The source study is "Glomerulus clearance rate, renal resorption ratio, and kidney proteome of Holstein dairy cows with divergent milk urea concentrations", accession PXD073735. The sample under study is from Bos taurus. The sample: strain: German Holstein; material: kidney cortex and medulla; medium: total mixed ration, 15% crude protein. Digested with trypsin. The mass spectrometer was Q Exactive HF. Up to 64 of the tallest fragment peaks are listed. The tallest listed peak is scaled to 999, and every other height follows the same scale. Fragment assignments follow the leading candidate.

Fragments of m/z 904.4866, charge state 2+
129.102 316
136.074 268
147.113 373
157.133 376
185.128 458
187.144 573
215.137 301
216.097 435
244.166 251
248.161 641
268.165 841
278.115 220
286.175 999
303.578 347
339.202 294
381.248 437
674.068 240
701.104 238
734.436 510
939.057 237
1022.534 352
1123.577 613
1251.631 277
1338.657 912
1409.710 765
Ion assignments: y1 = 147.113, y2 = 248.161, y6 = 734.436, y8 = 1022.534, y9 = 1123.577, y10 = 1251.631, y11 = 1338.657, y12 = 1409.710, b2 = 185.128, b3 = 286.175, y1-H2O = 129.102, b3-H2O = 268.165, b4-H2O = 381.248, a2 = 157.133, IT-CO internal = 187.144, IT internal = 215.137, SQ internal = 216.097, Imm-Y = 136.074
ID: AITIASQTNC[+71.0371]PLYITK
Confidence in the match: 99%
Alternative assignments: n/a
Calculated monoisotopic mass: 1806.9550 Da
Intensity explained: 84%
Species: Bos taurus